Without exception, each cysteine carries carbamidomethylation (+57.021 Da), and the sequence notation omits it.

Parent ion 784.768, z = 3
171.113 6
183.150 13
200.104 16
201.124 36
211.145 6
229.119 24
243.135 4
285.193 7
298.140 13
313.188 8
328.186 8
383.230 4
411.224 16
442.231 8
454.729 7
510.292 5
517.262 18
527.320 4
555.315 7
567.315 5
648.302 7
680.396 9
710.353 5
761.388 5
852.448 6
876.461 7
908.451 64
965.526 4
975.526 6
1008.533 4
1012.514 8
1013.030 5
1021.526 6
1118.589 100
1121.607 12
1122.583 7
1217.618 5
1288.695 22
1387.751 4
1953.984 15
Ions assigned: y5 at 710.353, y7 at 908.451, y7++ at 454.729, y8 at 1021.526, y9 at 1118.589, y11 at 1288.695, y12 at 1387.751, b3 at 200.104, b4 at 313.188, b5 at 442.231, b6 at 555.315, b9 at 852.448, b10 at 965.526, a4 at 285.193, a6 at 527.320, internal GL at 171.113, internal IP-CO at 183.150, internal IP at 211.145, internal IE at 243.135, internal PAE at 298.140, internal EIPA at 411.224, internal PAEIV at 510.292, internal PAEIVG at 567.315
Putative IDs:
- GAAIEIPAEIVGLPLPTFEWTK - confident, 99%
Intensity explained: 65% | Cleavages seen: 11 of 21 | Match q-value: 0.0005 | Protein match: Titin isoform X1 (ttn.1, A0AC58GHJ4) | Species: Danio rerio | Stretches of unproven order: G1-A3, P7-E9, G12-L13, P16-T17, F18-K22

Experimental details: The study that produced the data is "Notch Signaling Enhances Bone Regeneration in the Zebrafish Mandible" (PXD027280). Species sampled: Danio rerio. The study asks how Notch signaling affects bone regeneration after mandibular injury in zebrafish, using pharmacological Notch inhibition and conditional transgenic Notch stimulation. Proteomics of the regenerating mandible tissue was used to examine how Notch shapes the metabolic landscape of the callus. The sample: material: regenerating mandible tissue. Protease: trypsin. Mass spectrometer used: Q Exactive HF. Note that fragments of known charge are reported as if singly charged.